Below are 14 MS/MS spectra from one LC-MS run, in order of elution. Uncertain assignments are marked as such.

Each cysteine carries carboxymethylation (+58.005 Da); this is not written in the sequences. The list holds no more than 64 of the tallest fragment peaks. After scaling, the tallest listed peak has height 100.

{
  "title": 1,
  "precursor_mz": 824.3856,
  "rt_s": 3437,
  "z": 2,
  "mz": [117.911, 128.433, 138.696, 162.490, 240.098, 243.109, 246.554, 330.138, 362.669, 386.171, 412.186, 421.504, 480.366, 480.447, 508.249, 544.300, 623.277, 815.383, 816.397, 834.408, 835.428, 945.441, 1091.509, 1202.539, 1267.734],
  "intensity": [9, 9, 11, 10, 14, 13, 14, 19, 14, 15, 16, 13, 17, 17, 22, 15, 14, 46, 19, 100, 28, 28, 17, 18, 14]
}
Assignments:
  243.109 b2
  330.138 b3
  386.171 internal QEQ
  412.186 b4-NH3
  508.249 y4
  815.383 precursor-H2O 2+
  816.397 y8-H2O
  834.408 y8
  945.441 y9-NH3
  1091.509 y10
  1202.539 y11-NH3
Shortlist:
1) QNSVQEQPGTACLSK - 0.90

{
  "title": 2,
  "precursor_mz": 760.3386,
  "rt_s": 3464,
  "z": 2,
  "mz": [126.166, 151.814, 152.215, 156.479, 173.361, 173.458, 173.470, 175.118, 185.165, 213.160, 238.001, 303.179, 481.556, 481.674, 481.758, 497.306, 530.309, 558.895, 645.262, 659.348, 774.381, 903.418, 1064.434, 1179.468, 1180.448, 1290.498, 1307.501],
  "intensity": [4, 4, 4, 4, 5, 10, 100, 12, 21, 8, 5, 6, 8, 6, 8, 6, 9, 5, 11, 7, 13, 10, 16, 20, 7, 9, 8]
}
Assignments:
  175.118 y1
  185.165 a2
  213.160 b2
  303.179 y2
  530.309 y4
  645.262 y10-H2O 2+
  659.348 y5
  774.381 y6
  903.418 y7
  1064.434 y8
  1179.468 y9
  1290.498 y10-NH3
  1307.501 y10
Shortlist:
1) VIQDCEDENIQR - 0.99

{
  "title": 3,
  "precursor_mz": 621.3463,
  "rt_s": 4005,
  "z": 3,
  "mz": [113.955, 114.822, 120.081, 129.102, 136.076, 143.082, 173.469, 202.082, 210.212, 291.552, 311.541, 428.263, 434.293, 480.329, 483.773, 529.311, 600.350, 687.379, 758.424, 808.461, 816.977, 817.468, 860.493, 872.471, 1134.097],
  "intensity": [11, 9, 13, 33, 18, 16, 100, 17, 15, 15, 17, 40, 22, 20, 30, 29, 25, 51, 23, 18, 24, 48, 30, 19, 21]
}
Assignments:
  143.082 b2
  202.082 internal SN
  428.263 y4
  480.329 internal RPLL
  529.311 y5
  600.350 y6
  687.379 y7
  758.424 y8
  808.461 y16-NH3 2+
  816.977 y16 2+
  860.493 y17 2+
  872.471 y9
Shortlist:
1) AASPPRPLLSNASATPVGR - 0.90

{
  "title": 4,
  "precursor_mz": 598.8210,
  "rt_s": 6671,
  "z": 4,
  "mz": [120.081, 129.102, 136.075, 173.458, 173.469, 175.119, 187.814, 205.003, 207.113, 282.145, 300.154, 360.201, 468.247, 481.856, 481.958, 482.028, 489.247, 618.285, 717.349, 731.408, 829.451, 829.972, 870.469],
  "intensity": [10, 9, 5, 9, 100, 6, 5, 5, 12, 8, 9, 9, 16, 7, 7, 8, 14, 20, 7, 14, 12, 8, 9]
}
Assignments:
  120.081 immonium F
  175.119 y1
  207.113 a2
  300.154 internal ADL
  360.201 y3
  489.247 y4
  618.285 y5
  717.349 y6
  731.408 b13 2+
  829.451 b15-H2O 2+
Shortlist:
1) SFADLPHRPLLVDLTVEEGQR - 0.90

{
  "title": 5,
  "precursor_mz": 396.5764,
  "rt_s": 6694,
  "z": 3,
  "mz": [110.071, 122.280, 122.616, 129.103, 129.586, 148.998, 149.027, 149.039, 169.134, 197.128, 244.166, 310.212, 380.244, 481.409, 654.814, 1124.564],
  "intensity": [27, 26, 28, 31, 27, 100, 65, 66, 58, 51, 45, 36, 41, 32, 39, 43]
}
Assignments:
  129.103 y1-H2O
  169.134 a2
  197.128 b2
  244.166 y2
Shortlist:
1) VPEKKAPPPPK - 0.60
2) none of these - 0.40

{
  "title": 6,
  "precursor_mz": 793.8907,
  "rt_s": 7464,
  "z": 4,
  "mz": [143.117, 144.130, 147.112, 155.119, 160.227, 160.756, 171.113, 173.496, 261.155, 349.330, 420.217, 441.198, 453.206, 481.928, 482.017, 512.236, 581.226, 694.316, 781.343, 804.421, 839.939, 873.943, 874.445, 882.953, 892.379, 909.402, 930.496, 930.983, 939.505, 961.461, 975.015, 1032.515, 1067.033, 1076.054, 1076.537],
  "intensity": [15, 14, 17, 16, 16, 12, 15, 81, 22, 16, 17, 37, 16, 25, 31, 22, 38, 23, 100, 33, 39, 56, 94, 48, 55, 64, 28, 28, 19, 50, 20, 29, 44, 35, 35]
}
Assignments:
  143.117 a2
  147.112 y1
  171.113 b2
  581.226 y5
  694.316 y6
  781.343 y7
  873.943 b16-H2O 2+
  874.445 b16-NH3 2+
  882.953 b16 2+
  892.379 y8-NH3
  909.402 y8
  930.496 b17-H2O 2+
  930.983 b17-NH3 2+
  939.505 b17 2+
  975.015 b18 2+
  1032.515 b19 2+
  1067.033 b20-H2O 2+
  1076.054 b20 2+
Shortlist:
1) AVTVNLFHM[Oxidation]QHLQAASLADSLQSLCDSAK - 0.90

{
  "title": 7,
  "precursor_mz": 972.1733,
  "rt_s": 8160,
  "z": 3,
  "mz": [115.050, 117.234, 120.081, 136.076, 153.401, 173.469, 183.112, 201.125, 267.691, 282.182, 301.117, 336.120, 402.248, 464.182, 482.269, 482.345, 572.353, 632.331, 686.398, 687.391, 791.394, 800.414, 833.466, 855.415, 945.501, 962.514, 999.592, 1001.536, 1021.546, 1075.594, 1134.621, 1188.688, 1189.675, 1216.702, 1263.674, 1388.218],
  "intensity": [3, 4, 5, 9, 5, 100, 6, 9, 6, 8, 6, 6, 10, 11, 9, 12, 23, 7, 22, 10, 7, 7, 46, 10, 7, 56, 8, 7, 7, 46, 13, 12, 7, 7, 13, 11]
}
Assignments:
  120.081 immonium F
  136.076 immonium Y
  183.112 b2-H2O
  201.125 b2
  282.182 b3-H2O
  301.117 internal GDQ
  336.120 internal YGD
  402.248 y3
  464.182 internal YGDQ
  572.353 y5
  686.398 y6
  833.466 y7
  855.415 b17-NH3 2+
  962.514 y8
  1021.546 b11
  1075.594 y9
  1134.621 b12
  1188.688 y10
  1263.674 b13
Shortlist:
1) VTVGSIAHQAGLEYGDQLLEFNGINLR - 0.90

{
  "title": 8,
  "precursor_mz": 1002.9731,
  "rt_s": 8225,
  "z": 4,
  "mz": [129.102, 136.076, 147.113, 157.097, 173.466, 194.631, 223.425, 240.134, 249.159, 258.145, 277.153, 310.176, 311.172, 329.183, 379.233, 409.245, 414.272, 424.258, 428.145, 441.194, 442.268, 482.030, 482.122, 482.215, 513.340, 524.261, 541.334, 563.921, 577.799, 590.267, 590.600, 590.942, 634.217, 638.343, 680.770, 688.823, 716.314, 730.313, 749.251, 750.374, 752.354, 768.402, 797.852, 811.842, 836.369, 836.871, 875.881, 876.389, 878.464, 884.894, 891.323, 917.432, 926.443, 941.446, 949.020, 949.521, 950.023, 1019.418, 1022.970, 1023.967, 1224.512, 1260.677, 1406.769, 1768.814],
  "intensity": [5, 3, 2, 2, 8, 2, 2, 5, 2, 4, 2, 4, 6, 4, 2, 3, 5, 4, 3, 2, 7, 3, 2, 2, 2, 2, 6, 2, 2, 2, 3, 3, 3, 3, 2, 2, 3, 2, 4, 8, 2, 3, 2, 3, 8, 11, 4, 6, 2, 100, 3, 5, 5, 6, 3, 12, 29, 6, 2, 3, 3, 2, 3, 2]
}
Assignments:
  129.102 a2
  136.076 immonium Y
  147.113 y1
  157.097 b2
  240.134 b3-H2O
  258.145 b3
  310.176 y2
  311.172 b4-H2O
  329.183 b4
  409.245 y3
  414.272 a5
  424.258 b5-H2O
  442.268 b5
  513.340 a6
  541.334 b6
  590.267 y15 3+
  590.600 y15 3+ isotope
  634.217 internal PPCYD
  749.251 internal PPCYDD
  750.374 y6
  836.369 y14 2+
  836.871 y14 2+ isotope
  875.881 y15-H2O 2+
  876.389 y15-NH3 2+
  878.464 y7
  884.894 y15 2+
  917.432 b18-H2O 2+
  926.443 b18 2+
  941.446 y16 2+
  1022.970 y17 2+
Shortlist:
1) GVTALVSDAIHNDLQDDSLYLPPCYDDAAKPEDVYK - 0.90

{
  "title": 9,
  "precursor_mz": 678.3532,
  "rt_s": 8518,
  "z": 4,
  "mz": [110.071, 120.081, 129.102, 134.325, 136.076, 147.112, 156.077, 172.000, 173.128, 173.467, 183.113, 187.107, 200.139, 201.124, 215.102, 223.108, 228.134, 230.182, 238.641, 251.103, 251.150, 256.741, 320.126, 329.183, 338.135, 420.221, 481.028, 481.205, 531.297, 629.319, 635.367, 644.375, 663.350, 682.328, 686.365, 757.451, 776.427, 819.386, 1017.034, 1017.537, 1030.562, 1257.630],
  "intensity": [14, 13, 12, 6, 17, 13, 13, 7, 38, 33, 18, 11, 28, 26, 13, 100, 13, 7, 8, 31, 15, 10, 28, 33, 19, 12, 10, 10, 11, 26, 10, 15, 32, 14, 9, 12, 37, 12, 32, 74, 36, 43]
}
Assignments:
  110.071 immonium H
  120.081 immonium F
  129.102 y1-H2O
  136.076 immonium Y
  147.112 y1
  173.128 internal SL-CO
  183.113 internal SL-H2O
  200.139 internal QV-CO
  201.124 internal SL
  223.108 a2
  228.134 internal QV
  251.103 b2
  251.150 internal LH
  320.126 b3-H2O
  329.183 internal SLQ
  338.135 b3
  420.221 y3
  629.319 y10 2+
  663.350 internal PSDILH
  682.328 y5
  819.386 y6
  1017.034 y17 2+
  1017.537 y17 2+ isotope
  1257.630 y10
Shortlist:
1) SYSLQVPSDILHLPVELHDFSWK - 0.90

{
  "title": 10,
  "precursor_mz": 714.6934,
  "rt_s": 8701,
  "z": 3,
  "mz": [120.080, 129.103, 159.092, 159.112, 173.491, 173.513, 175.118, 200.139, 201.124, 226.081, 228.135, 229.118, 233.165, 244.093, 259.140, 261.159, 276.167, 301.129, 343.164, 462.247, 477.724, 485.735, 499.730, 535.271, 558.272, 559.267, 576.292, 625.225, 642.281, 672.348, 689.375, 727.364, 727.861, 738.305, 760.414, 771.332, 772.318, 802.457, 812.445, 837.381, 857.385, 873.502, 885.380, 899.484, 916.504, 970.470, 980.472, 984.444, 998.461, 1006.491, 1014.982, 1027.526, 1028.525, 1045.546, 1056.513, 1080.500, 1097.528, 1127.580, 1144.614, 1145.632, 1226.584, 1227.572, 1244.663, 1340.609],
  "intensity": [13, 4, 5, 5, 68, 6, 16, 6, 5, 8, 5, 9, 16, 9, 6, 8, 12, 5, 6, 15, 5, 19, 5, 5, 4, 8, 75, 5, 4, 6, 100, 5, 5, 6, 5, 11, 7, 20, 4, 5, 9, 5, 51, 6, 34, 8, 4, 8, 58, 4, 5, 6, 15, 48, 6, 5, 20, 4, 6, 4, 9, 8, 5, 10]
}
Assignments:
  120.080 immonium F
  159.092 immonium W
  175.118 y1
  200.139 internal NL-CO
  201.124 internal VE-CO
  226.081 internal EN-H2O
  228.135 internal NL
  229.118 internal VE
  233.165 a2
  244.093 internal EN
  259.140 y2-NH3
  261.159 b2
  276.167 y2
  301.129 internal NW
  343.164 internal VEN
  462.247 y3
  499.730 b8 2+
  558.272 y4-H2O
  559.267 y4-NH3
  576.292 y4
  642.281 b5
  672.348 y5-NH3
  689.375 y5
  727.364 b12 2+
  727.861 b12 2+ isotope
  771.332 b6
  802.457 y6
  857.385 a7
  885.380 b7
  899.484 y7-NH3
  916.504 y7
  970.470 a8
  998.461 b8
  1006.491 y16-NH3 2+
  1014.982 y16 2+
  1027.526 y8-H2O
  1028.525 y8-NH3
  1045.546 y8
  1080.500 b9-NH3
  1097.528 b9
  1127.580 y9-NH3
  1144.614 y9
  1226.584 b10
  1340.609 b11
Shortlist:
1) IFEDHENLVENLLNWTR - 0.99

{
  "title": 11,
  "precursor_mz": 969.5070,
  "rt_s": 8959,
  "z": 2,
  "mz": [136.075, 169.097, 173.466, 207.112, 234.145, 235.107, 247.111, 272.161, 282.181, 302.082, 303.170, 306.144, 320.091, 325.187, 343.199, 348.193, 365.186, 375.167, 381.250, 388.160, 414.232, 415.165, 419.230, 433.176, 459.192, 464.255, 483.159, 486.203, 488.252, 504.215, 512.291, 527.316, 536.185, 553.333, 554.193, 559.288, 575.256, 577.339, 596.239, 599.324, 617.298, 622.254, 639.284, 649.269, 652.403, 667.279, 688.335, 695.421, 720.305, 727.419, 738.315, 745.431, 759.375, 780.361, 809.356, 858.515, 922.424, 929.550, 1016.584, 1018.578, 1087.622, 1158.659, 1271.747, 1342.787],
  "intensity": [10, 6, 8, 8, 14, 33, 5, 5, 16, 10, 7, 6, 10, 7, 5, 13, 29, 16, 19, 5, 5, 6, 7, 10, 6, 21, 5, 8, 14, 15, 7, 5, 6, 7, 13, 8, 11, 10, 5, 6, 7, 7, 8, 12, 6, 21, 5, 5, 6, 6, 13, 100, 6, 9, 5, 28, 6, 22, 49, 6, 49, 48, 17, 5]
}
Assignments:
  136.075 immonium Y
  169.097 internal PA
  207.112 a2
  234.145 y2
  235.107 b2
  272.161 internal SAL
  282.181 internal ALP
  302.082 internal CSA-H2O
  320.091 internal CSA
  343.199 internal SALA
  348.193 b3
  365.186 y3
  381.250 internal PALV
  433.176 internal AICS
  464.255 y4
  512.291 internal PALVM
  577.339 y5
  596.239 b5
  599.324 internal PALVMS
  639.284 a6
  649.269 b6-H2O
  667.279 b6
  727.419 y7-H2O
  745.431 y7
  780.361 b7
  858.515 y8
  929.550 y9
  1016.584 y10
  1087.622 y11
  1158.659 y12
  1271.747 y13
  1342.787 y14
Shortlist:
1) YAICSALAASALPALVMSK - 0.99

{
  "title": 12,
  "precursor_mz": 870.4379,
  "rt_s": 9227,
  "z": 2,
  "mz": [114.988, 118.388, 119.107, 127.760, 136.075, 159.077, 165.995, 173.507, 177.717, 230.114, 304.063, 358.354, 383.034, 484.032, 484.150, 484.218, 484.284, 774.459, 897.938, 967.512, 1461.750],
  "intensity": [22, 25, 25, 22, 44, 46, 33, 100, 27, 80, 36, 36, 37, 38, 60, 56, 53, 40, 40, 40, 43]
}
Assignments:
  136.075 immonium Y
  159.077 b2
  230.114 b3
  774.459 y6
Shortlist:
1) TGAICAIDYTWNLLK - 0.60
2) none of these - 0.40

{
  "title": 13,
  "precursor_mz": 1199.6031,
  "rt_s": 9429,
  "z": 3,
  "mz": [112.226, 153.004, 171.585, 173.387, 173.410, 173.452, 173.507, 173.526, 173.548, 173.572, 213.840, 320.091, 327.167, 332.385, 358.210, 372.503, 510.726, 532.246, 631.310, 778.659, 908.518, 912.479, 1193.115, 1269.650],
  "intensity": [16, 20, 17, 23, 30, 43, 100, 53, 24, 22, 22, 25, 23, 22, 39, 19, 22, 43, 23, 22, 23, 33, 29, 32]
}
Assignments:
  320.091 b3
  327.167 internal QPT
  358.210 y4
  532.246 b5
  631.310 b6
  1269.650 y27 2+
Shortlist:
1) SACVLVSDILGSATGDVQPTM[Oxidation]NAIASLAATGLHPGGK - 0.60
2) none of these - 0.40

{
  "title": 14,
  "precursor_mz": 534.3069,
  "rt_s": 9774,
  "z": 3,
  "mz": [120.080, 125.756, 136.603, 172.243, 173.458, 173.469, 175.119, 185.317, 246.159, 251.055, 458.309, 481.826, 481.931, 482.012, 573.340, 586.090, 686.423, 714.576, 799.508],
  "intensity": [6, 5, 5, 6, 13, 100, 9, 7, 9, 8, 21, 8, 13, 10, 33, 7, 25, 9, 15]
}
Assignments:
  120.080 immonium F
  175.119 y1
  246.159 y2
  458.309 y4
  573.340 y5
  686.423 y6
  799.508 y7
Shortlist:
1) NEFIGLQLLDVLAR - 0.90

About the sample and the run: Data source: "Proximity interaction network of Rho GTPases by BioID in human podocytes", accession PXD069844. Origin (species): Homo sapiens. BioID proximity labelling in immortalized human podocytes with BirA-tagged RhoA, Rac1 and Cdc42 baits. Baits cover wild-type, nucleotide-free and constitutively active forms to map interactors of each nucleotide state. Sample conditions: material: immortalized podocytes, streptavidin pulldown. Digestion was done with trypsin. The instrument in this experiment was Orbitrap Fusion.